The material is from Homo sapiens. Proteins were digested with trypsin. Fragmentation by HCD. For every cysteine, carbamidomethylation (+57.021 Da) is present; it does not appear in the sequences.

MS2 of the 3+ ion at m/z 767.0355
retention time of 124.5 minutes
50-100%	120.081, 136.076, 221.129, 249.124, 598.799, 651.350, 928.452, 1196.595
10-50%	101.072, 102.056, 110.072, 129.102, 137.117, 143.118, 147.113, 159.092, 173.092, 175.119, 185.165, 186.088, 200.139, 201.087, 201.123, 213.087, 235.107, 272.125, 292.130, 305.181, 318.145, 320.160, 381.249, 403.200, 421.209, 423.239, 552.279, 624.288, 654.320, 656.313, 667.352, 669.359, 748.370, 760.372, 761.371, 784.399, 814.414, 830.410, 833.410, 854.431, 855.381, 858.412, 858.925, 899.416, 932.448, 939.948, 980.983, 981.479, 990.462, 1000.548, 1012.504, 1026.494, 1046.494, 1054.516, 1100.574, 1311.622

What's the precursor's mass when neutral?
In daltons, 2298.085, from (m/z − 1.00728) × 3.

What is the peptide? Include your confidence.
TFATYGYALDPSLDN[Deamidated]HQVSAK - 0.90; or TFATYGYALDPSLDNHQ[Deamidated]VSAK - 0.05
Too few site-determining ions to place the modification firmly.

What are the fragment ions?
101.072 = immonium Q, 110.072 = immonium H, 120.081 = immonium F, 129.102 = y1-H2O, 136.076 = immonium Y, 147.113 = y1, 173.092 = int. AT, 200.139 = y2-H2O, 201.123 = y2-NH3, 213.087 = int. DP, 221.129 = a2, 235.107 = int. YA, 249.124 = b2, 292.130 = int. GYA, 305.181 = y3, 320.160 = b3, 403.200 = b4-H2O, 421.209 = b4, 598.799 = y11++, 651.350 = y6-H2O, 656.313 = y12++, 669.359 = y6, 748.370 = y14++, 761.371 = precursor-NH3+++, 784.399 = y7, 858.412 = y16++, 899.416 = y8, 939.948 = y17++, 981.479 = y18-H2O++, 990.462 = y18++, 1012.504 = y9, 1196.595 = y11, 1311.622 = y12

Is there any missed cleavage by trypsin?
Missed sites: 0.

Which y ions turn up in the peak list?
y1, y3, y6, y7, y8, y9, y11, y12, y14, y16, y17 and y18.

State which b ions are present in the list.
b2, b3 and b4.